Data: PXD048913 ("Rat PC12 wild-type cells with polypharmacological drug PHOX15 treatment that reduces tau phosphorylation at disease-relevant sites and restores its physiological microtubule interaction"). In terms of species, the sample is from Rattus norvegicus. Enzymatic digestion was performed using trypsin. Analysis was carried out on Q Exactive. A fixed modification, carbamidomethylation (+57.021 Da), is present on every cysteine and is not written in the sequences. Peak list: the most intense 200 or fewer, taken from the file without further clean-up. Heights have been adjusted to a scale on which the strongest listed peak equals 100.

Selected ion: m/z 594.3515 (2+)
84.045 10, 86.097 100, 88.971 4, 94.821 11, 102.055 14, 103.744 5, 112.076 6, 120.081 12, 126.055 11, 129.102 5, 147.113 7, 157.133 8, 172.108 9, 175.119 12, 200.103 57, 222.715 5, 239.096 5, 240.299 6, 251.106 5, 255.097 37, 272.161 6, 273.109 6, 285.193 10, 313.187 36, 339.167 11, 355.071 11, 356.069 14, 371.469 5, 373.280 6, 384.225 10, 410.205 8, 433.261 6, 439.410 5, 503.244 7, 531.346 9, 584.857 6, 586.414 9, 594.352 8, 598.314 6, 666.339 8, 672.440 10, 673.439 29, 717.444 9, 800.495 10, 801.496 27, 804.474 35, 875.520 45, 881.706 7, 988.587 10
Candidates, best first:
  (+43.01)-GVIASSVGTILK: probable, 85%
  other: unlikely, 15%
Mods: carbamylation on the N-terminus | Chemical formula: C52H94N14O17 | Calculated mass: 1186.6921 Da | Cleavages seen: 7 of 11 | Stretches of unproven order: G1-V2, S6-V7, G8-T9
Interpreted peaks: {"147.113": "y1", "373.280": "y3", "531.346": "y5", "717.444": "y7", "804.474": "y8", "875.520": "y9", "988.587": "y10", "200.103": "b2", "313.187": "b3", "384.225": "b4", "129.102": "y1-H2O", "172.108": "a2", "285.193": "a3", "594.352": "prec^2", "272.161": "int. IAS", "86.097": "imm L/I"}